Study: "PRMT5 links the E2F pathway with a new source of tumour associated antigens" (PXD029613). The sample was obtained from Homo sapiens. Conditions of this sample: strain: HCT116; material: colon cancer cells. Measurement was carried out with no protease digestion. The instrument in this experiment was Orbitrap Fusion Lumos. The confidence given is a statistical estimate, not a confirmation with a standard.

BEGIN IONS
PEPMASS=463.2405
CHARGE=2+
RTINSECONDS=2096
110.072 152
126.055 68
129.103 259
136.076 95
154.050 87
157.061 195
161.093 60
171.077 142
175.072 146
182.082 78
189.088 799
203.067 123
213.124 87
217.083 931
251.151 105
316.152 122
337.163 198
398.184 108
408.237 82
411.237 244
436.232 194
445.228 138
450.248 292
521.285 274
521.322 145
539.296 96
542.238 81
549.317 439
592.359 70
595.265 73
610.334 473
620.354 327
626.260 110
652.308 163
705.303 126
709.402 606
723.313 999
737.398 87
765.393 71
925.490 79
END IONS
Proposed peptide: SEVAQHLAA
Confidence: very high, 99%
Also possible: none
PTMs: none; Theoretical neutral mass: 924.4665 Da; Intensity explained: 51%; Cleavages seen: 6 of 8; Protein: Glycerol-3-phosphate dehydrogenase, mitochondrial (GPD2, P43304); Protein positions: 491-499; Taxon: Homo sapiens; Order taken from the database: S1-E2
Marked peaks:
110.072 imm(H)
161.093 y(2)
189.088 a(2)
217.083 b(2)
251.151 int HL
316.152 b(3)
337.163 int AQH
411.237 y(4)
436.232 int VAQH
450.248 int AQHL
539.296 y(5)
610.334 y(6)
652.308 b(6)
709.402 y(7)
737.398 a(7)
765.393 b(7)